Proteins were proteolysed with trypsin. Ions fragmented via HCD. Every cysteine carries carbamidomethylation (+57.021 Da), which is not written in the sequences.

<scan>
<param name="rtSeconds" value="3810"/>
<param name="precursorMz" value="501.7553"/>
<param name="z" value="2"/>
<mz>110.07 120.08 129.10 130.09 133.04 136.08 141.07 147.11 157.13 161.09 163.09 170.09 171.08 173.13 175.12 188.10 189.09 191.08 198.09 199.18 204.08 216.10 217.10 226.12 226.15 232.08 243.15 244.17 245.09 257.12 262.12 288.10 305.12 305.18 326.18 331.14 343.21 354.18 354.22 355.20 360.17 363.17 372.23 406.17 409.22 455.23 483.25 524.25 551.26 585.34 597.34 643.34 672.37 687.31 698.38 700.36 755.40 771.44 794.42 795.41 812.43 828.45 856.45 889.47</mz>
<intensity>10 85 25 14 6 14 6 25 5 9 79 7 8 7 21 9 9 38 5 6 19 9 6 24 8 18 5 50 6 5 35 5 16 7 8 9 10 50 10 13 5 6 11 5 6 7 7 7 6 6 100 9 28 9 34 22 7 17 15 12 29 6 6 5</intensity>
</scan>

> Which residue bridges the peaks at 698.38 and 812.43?
The observed gap, 114.05, agrees with the residue mass of asparagine (N), 114.04.

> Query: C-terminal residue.
The residue is lysine (K).

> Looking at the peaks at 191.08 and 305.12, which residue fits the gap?
Observed 114.04, residue mass 114.04, matched to asparagine (N).

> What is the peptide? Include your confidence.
{"[Carbamyl]-FNTPQQPK": 0.99}

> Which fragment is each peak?
597.34 -> y5, 120.08 -> imm. F, 163.09 -> a1, 354.18 -> int(PQQ), 244.17 -> y2, 191.08 -> b1, 698.38 -> y6, 812.43 -> y7, 129.10 -> y1-H2O, 147.11 -> y1, 226.12 -> int(PQ), 305.12 -> b2, 794.42 -> y7-H2O, 130.09 -> y1-NH3, 355.20 -> y3-NH3, 372.23 -> y3, 354.22 -> y3-H2O, 216.10 -> int(NT), 188.10 -> int(NT-CO), 226.15 -> y2-H2O, 455.23 -> int(TPQQ), 406.17 -> b3, 257.12 -> int(QQ), 288.10 -> b2-NH3, 198.09 -> int(NT-H2O)

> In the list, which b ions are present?
b1, b2 and b3.

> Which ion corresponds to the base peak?
m/z 597.34 corresponds to y5, i.e. the last 5 residues (PQQPK), charge 1+.

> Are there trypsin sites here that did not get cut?
Count: 0.